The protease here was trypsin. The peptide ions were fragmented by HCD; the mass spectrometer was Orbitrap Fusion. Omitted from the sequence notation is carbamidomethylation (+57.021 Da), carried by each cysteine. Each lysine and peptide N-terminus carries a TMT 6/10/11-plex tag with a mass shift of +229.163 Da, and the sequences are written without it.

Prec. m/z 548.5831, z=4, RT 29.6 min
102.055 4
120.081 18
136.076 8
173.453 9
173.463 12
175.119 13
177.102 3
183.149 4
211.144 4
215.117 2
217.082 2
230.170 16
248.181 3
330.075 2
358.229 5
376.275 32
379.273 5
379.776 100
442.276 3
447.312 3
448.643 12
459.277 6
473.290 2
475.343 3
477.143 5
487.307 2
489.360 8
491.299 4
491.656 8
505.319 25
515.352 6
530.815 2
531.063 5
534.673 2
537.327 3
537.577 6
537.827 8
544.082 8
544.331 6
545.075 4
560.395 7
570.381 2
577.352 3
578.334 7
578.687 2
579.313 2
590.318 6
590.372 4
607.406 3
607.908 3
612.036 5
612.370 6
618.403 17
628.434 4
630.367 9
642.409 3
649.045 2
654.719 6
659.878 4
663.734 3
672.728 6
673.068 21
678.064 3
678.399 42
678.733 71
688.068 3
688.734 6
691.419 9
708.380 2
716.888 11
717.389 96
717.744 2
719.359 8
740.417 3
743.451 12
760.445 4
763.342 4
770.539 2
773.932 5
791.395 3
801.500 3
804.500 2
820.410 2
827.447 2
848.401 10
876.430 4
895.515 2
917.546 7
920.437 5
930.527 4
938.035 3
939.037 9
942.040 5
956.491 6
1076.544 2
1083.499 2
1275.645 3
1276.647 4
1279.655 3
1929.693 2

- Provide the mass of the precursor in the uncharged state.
  Multiplying (m/z − 1.00728) by 4 gives a neutral mass of 2190.303 Da.

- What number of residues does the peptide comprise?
  Its length is 12 residues.

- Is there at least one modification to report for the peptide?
  Negative.

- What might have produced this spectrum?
  QTMEELKDLLKR (99%)

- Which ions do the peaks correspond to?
  175.119 y1, 379.776 y4++, 448.643 y7+++, 491.656 y8+++, 801.500 y9++, 534.673 y9+++, 917.546 y11++, 612.036 y11+++, 358.229 b1, 459.277 b2, 590.318 b3, 719.359 b4, 848.401 b5, 659.878 b7++, 717.389 b8++, 773.932 b9++, 673.068 b11+++, 515.352 y2-NH3, 628.434 y3-NH3, 607.406 y6-NH3++, 708.380 b8-H2O++, 820.410 a5, 544.082 parent-H2O++++, 544.331 parent-NH3++++, 102.055 imm E, 230.170 cleaved tag, 607.908 y6-NH3++ 13C, 612.370 y11+++ 13C

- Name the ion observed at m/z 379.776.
  m/z 379.776: y4++, the last 4 residues (LLKR), charge 2+.